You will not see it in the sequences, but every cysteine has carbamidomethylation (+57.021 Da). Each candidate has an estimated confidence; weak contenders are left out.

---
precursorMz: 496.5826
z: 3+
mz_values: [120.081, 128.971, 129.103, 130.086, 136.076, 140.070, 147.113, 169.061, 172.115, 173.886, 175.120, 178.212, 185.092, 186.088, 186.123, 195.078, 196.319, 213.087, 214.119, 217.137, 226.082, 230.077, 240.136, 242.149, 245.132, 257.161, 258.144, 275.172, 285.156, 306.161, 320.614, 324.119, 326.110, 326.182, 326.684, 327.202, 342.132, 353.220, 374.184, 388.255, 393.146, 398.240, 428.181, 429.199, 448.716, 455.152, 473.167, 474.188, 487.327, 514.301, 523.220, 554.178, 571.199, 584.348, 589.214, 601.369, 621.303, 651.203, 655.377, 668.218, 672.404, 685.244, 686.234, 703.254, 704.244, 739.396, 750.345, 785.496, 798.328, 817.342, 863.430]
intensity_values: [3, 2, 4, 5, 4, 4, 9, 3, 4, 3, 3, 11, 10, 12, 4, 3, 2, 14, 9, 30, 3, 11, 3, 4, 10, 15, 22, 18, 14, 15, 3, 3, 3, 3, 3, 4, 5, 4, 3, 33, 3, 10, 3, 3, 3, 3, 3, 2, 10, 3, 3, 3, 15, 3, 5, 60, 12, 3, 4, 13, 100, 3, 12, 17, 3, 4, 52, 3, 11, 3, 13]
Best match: ETENDNIANVLQK
Conf.: 99%
Elemental formula: C61H102N18O25 | Theoretical neutral mass: 1486.7264 Da | Precursor error: -0.3 ppm | Matched intensity: 63% | Bond coverage: 9 of 12 | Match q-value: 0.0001 | Protein match: Importin-7 isoform X1 (LOC113508374, A0A7E5X1V3) | Position in protein: 554-566 | Taxon: Trichoplusia ni | Order not fixed by the main ion series: E1-N4
Fragment matches: [(129.103, "y1-H2O"), (130.086, "y1-NH3"), (147.113, "y1"), (186.088, "internal AN"), (186.123, "internal NV-CO"), (213.087, "b2-H2O"), (214.119, "internal NV"), (230.077, "internal ND"), (242.149, "internal LQ"), (257.161, "y2-H2O"), (258.144, "y2-NH3"), (275.172, "y2"), (285.156, "internal ANV"), (327.202, "internal NVL"), (342.132, "b3-H2O"), (388.255, "y3"), (398.240, "internal IANV"), (473.167, "internal ENDN"), (474.188, "b4"), (487.327, "y4"), (571.199, "b5-H2O"), (584.348, "y5-NH3"), (589.214, "b5"), (601.369, "y5"), (655.377, "y6-NH3"), (672.404, "y6"), (685.244, "b6-H2O"), (686.234, "b6-NH3"), (703.254, "b6"), (785.496, "y7"), (798.328, "b7-H2O")]

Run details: The study's record names Spodoptera frugiperda and Trichoplusia ni. Sample conditions: strain: High Five; material: cells; extract: tryptic peptides, high pH reversed-phase prefractionated; method: MaxQuant Andromeda peak list, HCD FTMS. Digestion enzyme: trypsin. Fragment m/z values are singly charged equivalents where a charge could be assigned, and as recorded otherwise.